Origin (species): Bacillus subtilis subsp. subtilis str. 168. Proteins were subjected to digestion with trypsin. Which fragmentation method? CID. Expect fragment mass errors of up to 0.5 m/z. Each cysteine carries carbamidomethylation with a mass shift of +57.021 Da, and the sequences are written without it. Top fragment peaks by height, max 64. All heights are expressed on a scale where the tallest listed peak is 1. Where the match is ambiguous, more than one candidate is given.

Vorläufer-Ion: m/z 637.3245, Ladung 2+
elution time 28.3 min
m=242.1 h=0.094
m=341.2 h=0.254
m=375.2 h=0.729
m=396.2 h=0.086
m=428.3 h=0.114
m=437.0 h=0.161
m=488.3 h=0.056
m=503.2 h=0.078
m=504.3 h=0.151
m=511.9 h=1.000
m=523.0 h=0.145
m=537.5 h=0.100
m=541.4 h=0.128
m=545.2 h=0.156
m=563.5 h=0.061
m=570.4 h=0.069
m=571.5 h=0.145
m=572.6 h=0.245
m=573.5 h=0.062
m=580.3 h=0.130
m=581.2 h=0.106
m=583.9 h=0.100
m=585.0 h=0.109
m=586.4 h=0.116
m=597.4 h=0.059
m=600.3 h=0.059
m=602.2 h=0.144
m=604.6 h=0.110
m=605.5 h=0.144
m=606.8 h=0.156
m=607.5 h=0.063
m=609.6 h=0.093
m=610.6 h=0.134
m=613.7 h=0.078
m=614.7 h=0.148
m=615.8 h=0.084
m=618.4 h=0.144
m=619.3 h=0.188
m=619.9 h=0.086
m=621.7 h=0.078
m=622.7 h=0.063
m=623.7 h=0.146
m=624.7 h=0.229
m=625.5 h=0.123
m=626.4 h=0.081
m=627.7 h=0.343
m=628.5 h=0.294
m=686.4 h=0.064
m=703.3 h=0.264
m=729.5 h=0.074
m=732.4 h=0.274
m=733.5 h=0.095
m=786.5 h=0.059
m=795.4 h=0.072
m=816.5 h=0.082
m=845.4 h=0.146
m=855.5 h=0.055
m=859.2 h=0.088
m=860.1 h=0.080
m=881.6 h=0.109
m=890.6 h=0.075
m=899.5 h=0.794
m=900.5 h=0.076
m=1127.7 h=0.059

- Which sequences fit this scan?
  {"AEEQIASGIPMK": "confident, 99%"}

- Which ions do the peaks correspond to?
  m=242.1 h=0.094 none
m=341.2 h=0.254 none
m=375.2 h=0.729 y3
m=396.2 h=0.086 none
m=428.3 h=0.114 none
m=437.0 h=0.161 none
m=488.3 h=0.056 y4
m=503.2 h=0.078 none
m=504.3 h=0.151 none
m=511.9 h=1.000 none
m=523.0 h=0.145 none
m=537.5 h=0.100 y10++
m=541.4 h=0.128 none
m=545.2 h=0.156 y5
m=563.5 h=0.061 none
m=570.4 h=0.069 none
m=571.5 h=0.145 none
m=572.6 h=0.245 none
m=573.5 h=0.062 none
m=580.3 h=0.130 none
m=581.2 h=0.106 none
m=583.9 h=0.100 none
m=585.0 h=0.109 none
m=586.4 h=0.116 none
m=597.4 h=0.059 none
m=600.3 h=0.059 none
m=602.2 h=0.144 none
m=604.6 h=0.110 none
m=605.5 h=0.144 none
m=606.8 h=0.156 none
m=607.5 h=0.063 none
m=609.6 h=0.093 none
m=610.6 h=0.134 none
m=613.7 h=0.078 none
m=614.7 h=0.148 none
m=615.8 h=0.084 none
m=618.4 h=0.144 none
m=619.3 h=0.188 none
m=619.9 h=0.086 none
m=621.7 h=0.078 none
m=622.7 h=0.063 none
m=623.7 h=0.146 none
m=624.7 h=0.229 none
m=625.5 h=0.123 none
m=626.4 h=0.081 none
m=627.7 h=0.343 none
m=628.5 h=0.294 none
m=686.4 h=0.064 y7-NH3
m=703.3 h=0.264 y7
m=729.5 h=0.074 b7
m=732.4 h=0.274 none
m=733.5 h=0.095 none
m=786.5 h=0.059 b8
m=795.4 h=0.072 none
m=816.5 h=0.082 y8
m=845.4 h=0.146 none
m=855.5 h=0.055 none
m=859.2 h=0.088 none
m=860.1 h=0.080 none
m=881.6 h=0.109 none
m=890.6 h=0.075 none
m=899.5 h=0.794 b9
m=900.5 h=0.076 b9 13C
m=1127.7 h=0.059 b11

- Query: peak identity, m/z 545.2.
  m/z 545.2 is identified as y5, representing the last 5 residues (GIPMK), charge 1+.

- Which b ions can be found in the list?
  b7, b8, b9 and b11.